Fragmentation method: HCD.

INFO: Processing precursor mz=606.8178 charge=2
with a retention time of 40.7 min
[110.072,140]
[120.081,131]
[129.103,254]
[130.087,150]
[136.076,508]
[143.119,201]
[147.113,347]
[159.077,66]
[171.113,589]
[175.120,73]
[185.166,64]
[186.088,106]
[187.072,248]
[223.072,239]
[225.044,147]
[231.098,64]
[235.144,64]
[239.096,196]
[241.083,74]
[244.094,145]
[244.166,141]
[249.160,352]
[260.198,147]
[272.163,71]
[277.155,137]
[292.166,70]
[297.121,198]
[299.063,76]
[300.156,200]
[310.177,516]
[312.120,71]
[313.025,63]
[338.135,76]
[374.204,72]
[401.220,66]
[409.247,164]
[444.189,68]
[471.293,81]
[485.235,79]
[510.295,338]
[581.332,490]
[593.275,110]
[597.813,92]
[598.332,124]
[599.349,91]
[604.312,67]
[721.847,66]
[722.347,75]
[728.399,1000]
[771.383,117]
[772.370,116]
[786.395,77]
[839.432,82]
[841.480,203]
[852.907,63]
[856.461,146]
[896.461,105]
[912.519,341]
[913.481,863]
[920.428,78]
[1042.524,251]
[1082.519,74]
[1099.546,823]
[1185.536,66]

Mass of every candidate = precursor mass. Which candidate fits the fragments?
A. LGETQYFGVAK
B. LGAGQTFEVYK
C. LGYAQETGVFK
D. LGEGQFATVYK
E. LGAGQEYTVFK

Answer: D

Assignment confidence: 0.99
Peaks accounted for: y(6) at 728.399; y(8) at 913.481; y(10) at 1099.546; b(2) at 171.113; y(2) at 310.177; Imm-Y at 136.076; y(5) at 581.332; y(1) at 147.113; y(4) at 510.295; y(1)-H2O at 129.103; y(9) at 1042.524; GE internal at 187.072; a(2) at 143.119; b(3) at 300.156; y(3) at 409.247; y(1)-NH3 at 130.087; y(7) at 856.461; GEG internal at 244.094; Imm-F at 120.081; GQ internal at 186.088; y(8)-NH3 at 896.461; p-H2O^2+ at 597.813; y(7)-NH3 at 839.432; b(5) at 485.235; y(10)-NH3 at 1082.519; a(3) at 272.163; y(2)-H2O at 292.166; GE-CO internal at 159.077